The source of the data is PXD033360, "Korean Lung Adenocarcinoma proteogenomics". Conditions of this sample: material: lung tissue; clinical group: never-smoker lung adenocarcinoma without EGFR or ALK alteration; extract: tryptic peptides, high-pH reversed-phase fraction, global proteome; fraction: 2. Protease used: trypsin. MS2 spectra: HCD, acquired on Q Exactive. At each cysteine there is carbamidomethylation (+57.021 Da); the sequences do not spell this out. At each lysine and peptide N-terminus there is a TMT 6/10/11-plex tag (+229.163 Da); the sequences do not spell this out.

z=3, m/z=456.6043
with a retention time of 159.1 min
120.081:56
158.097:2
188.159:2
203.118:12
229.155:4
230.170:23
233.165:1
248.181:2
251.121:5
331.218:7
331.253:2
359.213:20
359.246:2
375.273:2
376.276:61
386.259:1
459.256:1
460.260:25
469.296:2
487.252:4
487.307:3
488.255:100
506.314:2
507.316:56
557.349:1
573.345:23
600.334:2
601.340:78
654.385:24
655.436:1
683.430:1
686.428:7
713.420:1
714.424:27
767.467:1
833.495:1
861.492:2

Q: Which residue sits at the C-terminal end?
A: K = lysine.

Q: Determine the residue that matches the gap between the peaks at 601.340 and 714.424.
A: The gap comes to 113.084. The residue that fits is leucine or isoleucine (L/I), residue mass 113.084.

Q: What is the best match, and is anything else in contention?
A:
  EELLFMK | firm, 99%

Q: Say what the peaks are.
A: b(2) = 488.255, b(3) = 601.340, y(1) = 376.276, immonium F = 120.081, y(2) = 507.316, b(4) = 714.424, a(2) = 460.260, y(3) = 654.385, whole tag = 230.170, a(3) = 573.345, b(1) = 359.213, a(1) = 331.218, a(4) = 686.428, b(5) = 861.492, y(1)-NH3 = 359.246, a(5) = 833.495, y(4) = 767.467

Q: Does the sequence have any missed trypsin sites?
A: No site was missed.

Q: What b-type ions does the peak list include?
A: b1, b2, b3, b4 and b5.

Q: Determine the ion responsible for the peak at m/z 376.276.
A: For m/z 376.276, the assignment is y(1): the last residue (K), charge 1+.

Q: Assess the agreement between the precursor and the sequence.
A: The calculated m/z is 456.6051, so the error is -1.8 ppm.